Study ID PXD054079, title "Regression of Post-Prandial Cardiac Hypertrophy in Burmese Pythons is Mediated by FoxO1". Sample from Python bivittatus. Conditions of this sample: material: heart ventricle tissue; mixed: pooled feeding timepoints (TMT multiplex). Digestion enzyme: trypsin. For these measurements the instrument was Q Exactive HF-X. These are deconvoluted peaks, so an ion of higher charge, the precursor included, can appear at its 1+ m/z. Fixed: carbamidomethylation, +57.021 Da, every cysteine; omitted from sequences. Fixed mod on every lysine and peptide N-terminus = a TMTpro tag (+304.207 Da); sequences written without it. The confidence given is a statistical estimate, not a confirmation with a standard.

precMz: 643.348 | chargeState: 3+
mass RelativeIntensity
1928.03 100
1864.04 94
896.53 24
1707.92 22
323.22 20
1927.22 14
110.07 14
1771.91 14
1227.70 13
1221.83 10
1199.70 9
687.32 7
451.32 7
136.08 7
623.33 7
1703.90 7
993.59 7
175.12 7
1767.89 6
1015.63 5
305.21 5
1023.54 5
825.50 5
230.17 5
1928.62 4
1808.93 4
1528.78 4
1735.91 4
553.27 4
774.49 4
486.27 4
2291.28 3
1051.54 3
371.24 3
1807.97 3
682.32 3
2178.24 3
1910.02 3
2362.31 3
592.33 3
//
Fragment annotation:
y1 +R 175.12
y4 +TNY 553.27
y5 +E 682.32
b12-H2O 1735.91
precursor 1928.03
immonium Y 136.08
whole tag 305.21
Best hit: RNNIAM[Oxidation]ILETNYR (confidence 0.90)
Species: Python bivittatus
Measured neutral mass: 1927.022 Da
Residues whose order the peaks leave open: R1-L8, T10-Y12